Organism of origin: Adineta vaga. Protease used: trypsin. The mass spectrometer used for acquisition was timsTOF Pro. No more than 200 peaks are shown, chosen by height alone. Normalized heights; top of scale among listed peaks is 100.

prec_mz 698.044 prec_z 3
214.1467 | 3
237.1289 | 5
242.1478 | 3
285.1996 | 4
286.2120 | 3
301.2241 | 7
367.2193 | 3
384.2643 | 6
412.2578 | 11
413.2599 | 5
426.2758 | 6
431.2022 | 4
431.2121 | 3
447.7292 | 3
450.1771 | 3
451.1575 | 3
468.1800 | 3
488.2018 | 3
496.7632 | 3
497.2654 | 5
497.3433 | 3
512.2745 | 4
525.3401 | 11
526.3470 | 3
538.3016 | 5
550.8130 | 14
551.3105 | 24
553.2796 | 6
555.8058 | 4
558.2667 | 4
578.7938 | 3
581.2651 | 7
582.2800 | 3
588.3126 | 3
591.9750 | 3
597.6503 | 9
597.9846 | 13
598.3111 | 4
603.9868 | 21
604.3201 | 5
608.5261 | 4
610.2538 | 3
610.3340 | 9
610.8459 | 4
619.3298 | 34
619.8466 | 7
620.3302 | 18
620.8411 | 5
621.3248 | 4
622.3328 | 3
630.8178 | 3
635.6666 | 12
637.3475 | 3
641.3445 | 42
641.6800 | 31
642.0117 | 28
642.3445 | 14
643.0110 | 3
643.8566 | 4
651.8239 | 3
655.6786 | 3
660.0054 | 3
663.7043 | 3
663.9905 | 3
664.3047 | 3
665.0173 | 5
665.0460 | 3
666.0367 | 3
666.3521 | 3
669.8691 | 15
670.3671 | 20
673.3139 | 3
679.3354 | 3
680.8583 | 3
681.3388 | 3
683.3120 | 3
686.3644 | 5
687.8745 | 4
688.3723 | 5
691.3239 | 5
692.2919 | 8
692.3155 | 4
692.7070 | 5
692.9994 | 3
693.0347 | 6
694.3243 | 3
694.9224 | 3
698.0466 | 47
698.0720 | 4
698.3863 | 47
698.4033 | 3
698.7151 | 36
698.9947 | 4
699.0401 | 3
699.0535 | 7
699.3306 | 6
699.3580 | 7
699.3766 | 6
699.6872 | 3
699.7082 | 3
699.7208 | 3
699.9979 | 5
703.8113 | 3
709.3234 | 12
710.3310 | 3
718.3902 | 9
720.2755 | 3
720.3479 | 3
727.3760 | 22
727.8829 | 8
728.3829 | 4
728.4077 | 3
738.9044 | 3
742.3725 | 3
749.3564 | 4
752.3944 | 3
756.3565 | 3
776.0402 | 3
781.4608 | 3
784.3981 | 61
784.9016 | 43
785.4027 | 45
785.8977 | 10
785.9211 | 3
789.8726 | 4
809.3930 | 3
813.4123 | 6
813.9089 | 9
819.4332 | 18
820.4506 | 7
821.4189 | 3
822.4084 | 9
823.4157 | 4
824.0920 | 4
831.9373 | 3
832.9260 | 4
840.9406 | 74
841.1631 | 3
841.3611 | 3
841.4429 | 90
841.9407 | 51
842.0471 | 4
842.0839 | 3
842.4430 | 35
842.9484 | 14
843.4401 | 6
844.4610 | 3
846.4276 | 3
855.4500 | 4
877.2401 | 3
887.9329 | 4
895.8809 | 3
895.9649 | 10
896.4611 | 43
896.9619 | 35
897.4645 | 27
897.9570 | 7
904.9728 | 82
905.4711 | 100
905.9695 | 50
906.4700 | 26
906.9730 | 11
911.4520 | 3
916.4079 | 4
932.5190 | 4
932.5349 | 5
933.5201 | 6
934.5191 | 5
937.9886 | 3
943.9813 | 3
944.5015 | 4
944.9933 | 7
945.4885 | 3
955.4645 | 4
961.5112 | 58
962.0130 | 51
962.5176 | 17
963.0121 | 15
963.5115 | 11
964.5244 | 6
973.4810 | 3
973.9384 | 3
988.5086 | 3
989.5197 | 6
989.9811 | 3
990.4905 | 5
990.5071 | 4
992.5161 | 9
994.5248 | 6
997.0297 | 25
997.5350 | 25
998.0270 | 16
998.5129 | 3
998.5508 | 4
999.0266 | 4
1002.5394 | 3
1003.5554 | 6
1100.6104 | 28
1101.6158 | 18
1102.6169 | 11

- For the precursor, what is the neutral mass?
  A neutral mass of 2091.110 Da follows from (m/z − 1.00728) × 3.

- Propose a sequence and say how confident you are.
  VAIQLNDTHPALTVAELMR (99%)

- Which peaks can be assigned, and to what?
  619.33: y(5), 718.39: y(6), 819.43: y(7), 932.52: y(8), 1003.56: y(9), 1100.61: y(10), 550.81: y(10)²⁺, 669.87: y(12)²⁺, 727.38: y(13)²⁺, 784.40: y(14)²⁺, 840.94: y(15)²⁺, 904.97: y(16)²⁺, 961.51: y(17)²⁺, 641.34: y(17)³⁺, 997.03: y(18)²⁺, 412.26: b(4), 525.34: b(5), 855.45: b(8), 992.52: b(9), 496.76: b(9)²⁺, 637.35: b(12)²⁺, 687.87: b(13)²⁺, 610.33: y(11)-H2O²⁺, 831.94: y(15)-H2O²⁺, 895.96: y(16)-H2O²⁺, 896.46: y(16)-NH3²⁺, 988.51: y(18)-NH3²⁺, 728.41: b(14)-H2O²⁺, 497.34: a(5), 964.52: a(9), 698.05: prec³⁺, 242.15: int(IQ), 468.18: int(NDTH), 413.26: b(4) 13C, 526.35: b(5) 13C, 620.33: y(5) 13C, 641.68: y(17)³⁺ 13C, 642.01: y(17)³⁺ 13C2, 642.34: y(17)³⁺ 13C3, 670.37: y(12)²⁺ 13C, 688.37: b(13)²⁺ 13C, 698.39: prec³⁺ 13C, 698.72: prec³⁺ 13C2, 699.05: prec³⁺ 13C3, 727.88: y(13)²⁺ 13C, 728.38: y(13)²⁺ 13C2, 784.90: y(14)²⁺ 13C, 785.40: y(14)²⁺ 13C2, 785.90: y(14)²⁺ 13C3, 841.44: y(15)²⁺ 13C, 841.94: y(15)²⁺ 13C2, 842.44: y(15)²⁺ 13C3, 896.96: y(16)-NH3²⁺ 13C, 897.46: y(16)-NH3²⁺ 13C2, 905.47: y(16)²⁺ 13C, 905.97: y(16)²⁺ 13C2, 906.47: y(16)²⁺ 13C3, 962.01: y(17)²⁺ 13C, 962.52: y(17)²⁺ 13C2, 963.01: y(17)²⁺ 13C3, 997.54: y(18)²⁺ 13C, 1101.62: y(10) 13C, 1102.62: y(10) 13C2